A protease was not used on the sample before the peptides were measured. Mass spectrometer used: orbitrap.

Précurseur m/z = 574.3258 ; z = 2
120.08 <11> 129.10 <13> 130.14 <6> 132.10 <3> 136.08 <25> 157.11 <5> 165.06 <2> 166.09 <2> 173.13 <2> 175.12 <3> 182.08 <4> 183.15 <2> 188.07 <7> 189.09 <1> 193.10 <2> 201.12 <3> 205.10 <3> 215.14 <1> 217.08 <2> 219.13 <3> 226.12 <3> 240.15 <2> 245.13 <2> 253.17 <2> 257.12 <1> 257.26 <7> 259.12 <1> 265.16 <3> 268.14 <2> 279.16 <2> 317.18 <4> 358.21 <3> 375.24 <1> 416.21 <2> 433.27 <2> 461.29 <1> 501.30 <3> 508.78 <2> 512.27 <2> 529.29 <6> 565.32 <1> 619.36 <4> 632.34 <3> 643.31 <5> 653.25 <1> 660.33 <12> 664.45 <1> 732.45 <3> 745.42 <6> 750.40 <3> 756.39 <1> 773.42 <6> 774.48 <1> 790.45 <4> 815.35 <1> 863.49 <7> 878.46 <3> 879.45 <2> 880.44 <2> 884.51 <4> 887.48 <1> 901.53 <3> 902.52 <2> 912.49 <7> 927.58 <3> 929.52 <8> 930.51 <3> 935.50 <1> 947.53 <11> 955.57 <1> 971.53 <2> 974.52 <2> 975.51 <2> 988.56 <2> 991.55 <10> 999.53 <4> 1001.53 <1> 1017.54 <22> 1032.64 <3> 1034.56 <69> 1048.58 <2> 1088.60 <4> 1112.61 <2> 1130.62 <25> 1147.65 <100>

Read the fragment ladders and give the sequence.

Precursor record: m/z 574.3258 | charge 2+ | neutral mass 1146.637 Da.

y ions read from the C-terminal end; the starting point is water plus a proton (19.018):
y1 132.10: +113.08 = L/I
y2 219.13: +87.03 = S
y3 375.24: +156.11 = R
y5 619.36: +244.12 = a gap that could be F + P, or L/I + M
y6 732.45: +113.09 = L/I
y7 863.49: +131.04 = M
y8 991.55: +128.06 = Q
From: last y ion; to: whole peptide (MH+); difference: 156.09 = R

b ions in order from the N-terminus, measured from a proton (1.007):
b ion 416.21: +415.20 = a gap, left open
b ion 529.29: +113.08 = L/I
b ion 660.33: +131.04 = M
b ion 773.42: +113.09 = L/I
b ion 929.52: +156.10 = R
Remaining mass between the last b ion and MH+ - H2O: 200.11 = a gap that could be L/I + S, or T + V

The peptide that matches is RQMIMIRSI, with a calculated mass of 1146.637 Da. Telling L from I takes more than these masses.

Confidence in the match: 99%
Ion assignments:
* 132.10 = y(1)+
* 201.12 = y(2)-H2O+
* 219.13 = y(2)+
* 268.14 = b(2)-NH3+
* 358.21 = y(3)-NH3+
* 375.24 = y(3)+
* 416.21 = b(3)+
* 501.30 = a(4)+
* 508.78 = b(8)++
* 512.27 = b(4)-NH3+
* 529.29 = b(4)+
* 565.32 = p-H2O++
* 619.36 = y(5)+
* 632.34 = a(5)+
* 643.31 = b(5)-NH3+
* 660.33 = b(5)+
* 732.45 = y(6)+
* 745.42 = a(6)+
* 756.39 = b(6)-NH3+
* 773.42 = b(6)+
* 863.49 = y(7)+
* 901.53 = a(7)+
* 912.49 = b(7)-NH3+
* 929.52 = b(7)+
* 974.52 = y(8)-NH3+
* 991.55 = y(8)+
* 999.53 = b(8)-NH3+
* 1147.65 = p+